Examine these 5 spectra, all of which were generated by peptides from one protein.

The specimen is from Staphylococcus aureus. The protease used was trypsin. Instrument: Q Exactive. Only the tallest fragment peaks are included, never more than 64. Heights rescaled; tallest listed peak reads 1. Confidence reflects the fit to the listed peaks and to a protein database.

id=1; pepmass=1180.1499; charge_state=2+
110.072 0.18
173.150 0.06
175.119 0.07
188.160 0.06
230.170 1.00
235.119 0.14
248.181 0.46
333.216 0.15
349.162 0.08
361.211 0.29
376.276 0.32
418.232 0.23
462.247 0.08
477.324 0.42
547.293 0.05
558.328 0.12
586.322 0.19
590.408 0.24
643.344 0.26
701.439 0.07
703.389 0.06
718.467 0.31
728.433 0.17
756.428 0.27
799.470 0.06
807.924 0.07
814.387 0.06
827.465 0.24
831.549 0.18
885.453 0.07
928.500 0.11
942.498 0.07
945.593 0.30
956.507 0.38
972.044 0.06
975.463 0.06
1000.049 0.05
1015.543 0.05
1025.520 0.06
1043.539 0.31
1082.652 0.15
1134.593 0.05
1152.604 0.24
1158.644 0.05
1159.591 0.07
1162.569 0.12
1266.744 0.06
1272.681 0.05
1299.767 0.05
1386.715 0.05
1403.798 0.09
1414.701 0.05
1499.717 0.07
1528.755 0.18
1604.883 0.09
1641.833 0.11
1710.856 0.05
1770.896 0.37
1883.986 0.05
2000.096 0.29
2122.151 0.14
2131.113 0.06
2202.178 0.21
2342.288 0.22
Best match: [+229.1629]-MGPAGLAESHPHNIQITK[+229.1629]
Assignment confidence: 99%
Fragment ions: 230.170: tag ion, 477.324: y2, 956.507: b8, 376.276: y1, 718.467: y4, 1043.539: b9, 945.593: y6, 361.211: b1, 756.428: b6, 643.344: b5, 590.408: y3, 827.465: b7, 418.232: b2, 586.322: b4, 831.549: y5, 1528.755: b13, 110.072: imm. H, 728.433: a6, 333.216: a1, 1082.652: y7, 235.119: internal-HP, 558.328: a4, 1641.833: b14, 1403.798: y10, 349.162: internal-PHN, 462.247: internal-PHNI, 701.439: y4-NH3, 885.453: b15++, 1025.520: b9-H2O, 703.389: internal-PHNIQI, 799.470: a7, 1386.715: a12, 1015.543: a9, 1000.049: y17++, 1414.701: b12

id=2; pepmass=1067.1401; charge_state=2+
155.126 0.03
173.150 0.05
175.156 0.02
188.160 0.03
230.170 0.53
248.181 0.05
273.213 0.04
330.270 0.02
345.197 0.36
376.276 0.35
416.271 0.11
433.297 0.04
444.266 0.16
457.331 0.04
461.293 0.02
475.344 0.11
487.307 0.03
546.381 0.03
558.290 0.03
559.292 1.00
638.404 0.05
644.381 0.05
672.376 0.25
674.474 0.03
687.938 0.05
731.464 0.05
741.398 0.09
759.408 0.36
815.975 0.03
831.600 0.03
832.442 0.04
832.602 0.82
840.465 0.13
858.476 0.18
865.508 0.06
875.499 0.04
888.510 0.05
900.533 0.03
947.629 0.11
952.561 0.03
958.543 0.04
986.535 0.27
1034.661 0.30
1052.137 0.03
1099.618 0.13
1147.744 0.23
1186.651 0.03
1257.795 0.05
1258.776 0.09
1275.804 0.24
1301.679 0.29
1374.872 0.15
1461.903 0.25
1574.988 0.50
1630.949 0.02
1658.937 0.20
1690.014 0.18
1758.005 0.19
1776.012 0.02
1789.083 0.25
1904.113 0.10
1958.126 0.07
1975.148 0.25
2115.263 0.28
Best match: [+229.1629]-DVDLSVQLSDK[+229.1629]VK[+229.1629]
Assignment confidence: 99%
Fragment ions: 559.292: b3, 832.602: y3, 230.170: tag ion, 1574.988: y10, 759.408: b5, 345.197: b1, 376.276: y1, 1034.661: y5, 1301.679: b10, 986.535: b7, 1461.903: y9, 1789.083: y12, 672.376: b4, 1275.804: y7, 1147.744: y6, 1658.937: b11, 1758.005: b12, 1690.014: y11, 858.476: b6, 444.266: b2, 1374.872: y8, 840.465: b6-H2O, 1099.618: b8, 947.629: y4, 416.271: a2, 475.344: y2, 741.398: b5-H2O, 1258.776: y7-NH3, 638.404: y7++, 1257.795: y7-H2O, 687.938: y8++, 644.381: a4, 457.331: y2-H2O, 958.543: a7, 1186.651: b9, 1630.949: a11

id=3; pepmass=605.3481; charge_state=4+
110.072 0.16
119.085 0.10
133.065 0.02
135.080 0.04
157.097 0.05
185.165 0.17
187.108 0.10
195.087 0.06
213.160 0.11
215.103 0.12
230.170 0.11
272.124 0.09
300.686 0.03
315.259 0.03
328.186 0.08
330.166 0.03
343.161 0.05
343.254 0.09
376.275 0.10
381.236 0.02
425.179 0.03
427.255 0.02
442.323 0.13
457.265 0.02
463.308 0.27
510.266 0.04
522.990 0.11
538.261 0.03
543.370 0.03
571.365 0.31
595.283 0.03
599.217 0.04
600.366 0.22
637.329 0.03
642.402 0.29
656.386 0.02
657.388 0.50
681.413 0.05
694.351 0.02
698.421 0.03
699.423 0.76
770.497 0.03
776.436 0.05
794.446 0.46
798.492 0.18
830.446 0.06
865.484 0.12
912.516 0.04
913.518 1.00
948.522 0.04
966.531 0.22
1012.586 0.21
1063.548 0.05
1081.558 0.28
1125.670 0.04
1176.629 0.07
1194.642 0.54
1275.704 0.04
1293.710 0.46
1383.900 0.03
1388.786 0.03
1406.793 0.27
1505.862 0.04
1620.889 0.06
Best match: [+229.1629]-LVEAGVDVLVIDTAHGHSK[+229.1629]
Assignment confidence: 99%
Fragment ions: 913.518: b7, 699.423: b5, 1194.642: y9, 657.388: y4, 1293.710: y10, 794.446: y5, 571.365: b3, 642.402: b4, 1081.558: y8, 463.308: y2, 1406.793: y11, 966.531: y7, 600.366: y3, 1012.586: b8, 798.492: b6, 185.165: internal-VL-CO, 110.072: imm. H, 442.323: b2, 215.103: internal-VD, 865.484: y6, 230.170: tag ion, 213.160: internal-VL, 187.108: internal-VD-CO, 376.275: y1, 272.124: internal-GVD, 343.254: b1, 328.186: internal-DVL, 1176.629: y9-H2O, 1620.889: y13, 195.087: internal-HG, 1063.548: y8-H2O, 343.161: internal-AGVD, 681.413: b5-H2O, 776.436: y5-H2O, 157.097: internal-GV, 1505.862: y12, 948.522: y7-H2O, 1275.704: y10-H2O, 1125.670: b9, 770.497: a6, 315.259: a1, 1388.786: y11-H2O, 330.166: internal-IDT, 300.686: y3++, 543.370: a3, 425.179: internal-DTAH, 427.255: internal-VDVL

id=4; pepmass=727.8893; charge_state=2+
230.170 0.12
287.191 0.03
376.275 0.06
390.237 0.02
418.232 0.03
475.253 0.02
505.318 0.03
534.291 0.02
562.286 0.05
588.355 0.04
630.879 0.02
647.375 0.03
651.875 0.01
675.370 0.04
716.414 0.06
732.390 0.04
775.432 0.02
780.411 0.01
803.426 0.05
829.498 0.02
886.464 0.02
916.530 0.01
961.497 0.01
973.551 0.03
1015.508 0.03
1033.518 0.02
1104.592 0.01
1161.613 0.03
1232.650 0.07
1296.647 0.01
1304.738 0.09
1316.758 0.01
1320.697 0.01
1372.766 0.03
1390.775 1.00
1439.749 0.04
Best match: [+229.1629]-GMGSLGAM[+15.9949]EK[+229.1629]
Assignment confidence: 99%
Fragment ions: 230.170: tag ion, 376.275: y1, 716.414: y5-CH4SO, 562.286: b4, 803.426: b7, 732.390: b6, 675.370: b5, 588.355: y3-CH4SO, 287.191: b1, 647.375: a5, 973.551: y8-CH4SO, 418.232: b2, 505.318: y2, 1015.508: b9-CH4SO, 390.237: a2, 534.291: a4, 829.498: y6-CH4SO, 475.253: b3, 886.464: b8-CH4SO, 775.432: a7, 1104.592: y9-CH4SO, 916.530: y7-CH4SO, 780.411: y5

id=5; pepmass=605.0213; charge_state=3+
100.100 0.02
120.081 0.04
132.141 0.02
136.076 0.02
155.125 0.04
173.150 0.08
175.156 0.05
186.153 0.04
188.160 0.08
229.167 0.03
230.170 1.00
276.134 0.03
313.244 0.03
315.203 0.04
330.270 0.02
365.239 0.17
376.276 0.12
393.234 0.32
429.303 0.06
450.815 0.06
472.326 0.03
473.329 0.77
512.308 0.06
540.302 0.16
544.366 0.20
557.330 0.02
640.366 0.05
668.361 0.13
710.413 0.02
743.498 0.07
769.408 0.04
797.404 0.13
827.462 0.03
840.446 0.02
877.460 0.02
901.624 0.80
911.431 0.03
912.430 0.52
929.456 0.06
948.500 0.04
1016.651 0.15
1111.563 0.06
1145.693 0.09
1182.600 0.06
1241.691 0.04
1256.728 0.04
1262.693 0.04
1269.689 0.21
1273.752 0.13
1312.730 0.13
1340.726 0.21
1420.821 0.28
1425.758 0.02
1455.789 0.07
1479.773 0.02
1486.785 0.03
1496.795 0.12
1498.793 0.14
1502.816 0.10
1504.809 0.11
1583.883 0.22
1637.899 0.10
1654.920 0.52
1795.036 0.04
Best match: [+229.1629]-YFQEDK[+229.1629]APK[+229.1629]
Assignment confidence: 99%
Fragment ions: 230.170: tag ion, 901.624: y4, 473.329: y2, 912.430: b5, 393.234: b1, 1420.821: y8, 1340.726: b7, 1269.689: b6, 544.366: y3, 365.239: a1, 540.302: b2, 1016.651: y5, 1312.730: a7, 1273.752: y7, 797.404: b4, 668.361: b3, 376.276: y1, 1145.693: y6, 512.308: a2, 429.303: internal-K[+229.1629]A, 640.366: a3, 769.408: a4, 1241.691: a6, 1256.728: y7-NH3, 120.081: imm. F, 276.134: internal-FQ, 136.076: imm. Y

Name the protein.
Inosine-5'-monophosphate dehydrogenase (guaB, P65169).

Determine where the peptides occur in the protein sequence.
DVDLSVQLSDKVK (29-41), LVEAGVDVLVIDTAHGHSK (239-257), GMGSLGAMEK (389-398), YFQEDKAPK (404-412), MGPAGLAESHPHNIQITK (464-481).

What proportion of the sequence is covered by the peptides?
69 out of 488 residues (14%).